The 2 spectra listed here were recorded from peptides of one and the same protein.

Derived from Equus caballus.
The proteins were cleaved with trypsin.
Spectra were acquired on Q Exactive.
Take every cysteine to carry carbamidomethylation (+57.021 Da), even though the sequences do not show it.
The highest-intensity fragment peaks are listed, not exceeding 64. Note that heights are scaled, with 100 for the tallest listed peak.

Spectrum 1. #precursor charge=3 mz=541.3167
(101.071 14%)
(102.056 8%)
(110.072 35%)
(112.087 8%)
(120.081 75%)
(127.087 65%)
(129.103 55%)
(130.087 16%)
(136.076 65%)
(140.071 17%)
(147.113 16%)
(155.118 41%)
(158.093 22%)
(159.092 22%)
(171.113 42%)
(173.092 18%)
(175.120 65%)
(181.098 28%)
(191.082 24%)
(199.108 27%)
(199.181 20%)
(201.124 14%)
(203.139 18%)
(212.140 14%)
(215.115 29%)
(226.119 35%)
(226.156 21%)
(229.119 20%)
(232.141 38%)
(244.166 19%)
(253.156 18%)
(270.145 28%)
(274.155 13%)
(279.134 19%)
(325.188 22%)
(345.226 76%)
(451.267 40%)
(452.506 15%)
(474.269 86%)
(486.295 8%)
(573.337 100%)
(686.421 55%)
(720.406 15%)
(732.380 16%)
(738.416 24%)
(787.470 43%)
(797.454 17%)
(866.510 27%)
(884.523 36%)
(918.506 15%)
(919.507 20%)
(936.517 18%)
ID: (+26)-KAPQVSTPTLVEIGR, 85%; else another sequence or form, 15%
Peak identities: 101.071 imm(Q); 102.056 imm(E); 112.087 imm(R-NH3); 155.118 b1; 158.093 y1-NH3; 171.113 internal IG; 175.120 y1; 181.098 internal TP-H2O; 199.108 internal TP; 201.124 internal VE-CO; 215.115 y2-NH3; 226.119 internal PQ; 226.156 b2; 229.119 internal VE; 232.141 y2; 325.188 internal PQV; 345.226 y3; 451.267 b4; 474.269 y4; 573.337 y5; 686.421 y6; 720.406 b7-H2O; 738.416 b7; 787.470 y7; 866.510 y8-H2O; 884.523 y8; 918.506 b9-H2O; 936.517 b9

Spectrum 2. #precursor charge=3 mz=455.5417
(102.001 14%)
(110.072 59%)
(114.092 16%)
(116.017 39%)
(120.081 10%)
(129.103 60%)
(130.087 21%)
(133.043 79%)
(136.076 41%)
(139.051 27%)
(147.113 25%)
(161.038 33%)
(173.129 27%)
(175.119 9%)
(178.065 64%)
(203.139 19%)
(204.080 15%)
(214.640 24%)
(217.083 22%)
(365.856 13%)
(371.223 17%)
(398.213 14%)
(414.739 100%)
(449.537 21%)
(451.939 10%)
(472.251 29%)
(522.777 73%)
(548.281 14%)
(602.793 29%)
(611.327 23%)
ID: CCTDSLAERRP, 99%
Peak identities: 133.043 a1; 214.640 y3(2+); 217.083 internal TD; 371.223 y6(2+); 414.739 y7(2+); 449.537 precursor-H2O(3+); 472.251 y8(2+); 522.777 y9(2+); 602.793 y10(2+); 611.327 y5-NH3

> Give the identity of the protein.
Albumin (ALB, P35747).

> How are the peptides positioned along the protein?
KAPQVSTPTLVEIGR (437-451), CCTDSLAERRP (499-509).

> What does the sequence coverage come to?
Sequence coverage: 26/607 residues, 4%.